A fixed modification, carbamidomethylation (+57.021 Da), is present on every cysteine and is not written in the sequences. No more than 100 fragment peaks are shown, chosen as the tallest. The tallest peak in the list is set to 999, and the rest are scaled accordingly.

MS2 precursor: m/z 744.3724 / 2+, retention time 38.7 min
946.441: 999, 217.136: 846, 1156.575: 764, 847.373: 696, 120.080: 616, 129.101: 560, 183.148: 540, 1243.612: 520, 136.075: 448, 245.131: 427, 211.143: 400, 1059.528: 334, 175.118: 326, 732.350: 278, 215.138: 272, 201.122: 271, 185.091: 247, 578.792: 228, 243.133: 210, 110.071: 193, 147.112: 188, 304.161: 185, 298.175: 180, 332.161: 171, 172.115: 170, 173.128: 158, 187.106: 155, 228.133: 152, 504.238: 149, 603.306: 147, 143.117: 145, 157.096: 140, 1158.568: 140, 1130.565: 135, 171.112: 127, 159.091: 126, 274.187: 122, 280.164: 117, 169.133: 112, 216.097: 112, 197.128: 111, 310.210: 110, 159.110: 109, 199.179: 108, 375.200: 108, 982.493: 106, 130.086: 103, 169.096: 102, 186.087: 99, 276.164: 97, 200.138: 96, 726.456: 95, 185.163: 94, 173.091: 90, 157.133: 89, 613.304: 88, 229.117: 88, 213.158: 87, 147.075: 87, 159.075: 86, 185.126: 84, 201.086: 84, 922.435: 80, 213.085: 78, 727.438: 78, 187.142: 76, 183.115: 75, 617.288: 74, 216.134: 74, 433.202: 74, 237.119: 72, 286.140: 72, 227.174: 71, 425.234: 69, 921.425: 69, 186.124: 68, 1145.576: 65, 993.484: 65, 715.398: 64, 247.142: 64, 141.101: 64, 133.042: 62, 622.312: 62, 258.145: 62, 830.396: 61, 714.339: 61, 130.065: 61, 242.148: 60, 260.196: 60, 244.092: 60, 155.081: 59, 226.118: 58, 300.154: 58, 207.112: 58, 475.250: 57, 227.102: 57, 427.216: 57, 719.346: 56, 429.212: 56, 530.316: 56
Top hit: MLSPIVDEVAEER
Estimated probability: 0.99
Could also be: none close
PTMs: none; Error: -2.3 ppm; Bond coverage: 11 of 12; Observed mass: 1486.730 Da
Peak labels: 175.118 y1; 217.136 a2; 245.131 b2; 280.164 internal LSP-18; 298.175 internal LSP; 300.154 internal EVA; 304.161 y2; 310.210 internal PIV; 332.161 b3; 425.234 internal PIVD; 429.212 b4; 433.202 y3; 504.238 y4; 578.792 y10^2; 603.306 y5; 613.304 y11-18^2; 622.312 y11^2; 714.339 y6-18; 732.350 y6; 847.373 y7; 946.441 y8; 1059.528 y9; 1156.575 y10; 1243.612 y11

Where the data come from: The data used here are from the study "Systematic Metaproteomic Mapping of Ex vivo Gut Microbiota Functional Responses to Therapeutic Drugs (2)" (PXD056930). Proteolysis: trypsin. Data were collected with HCD fragmentation on Orbitrap Exploris 480.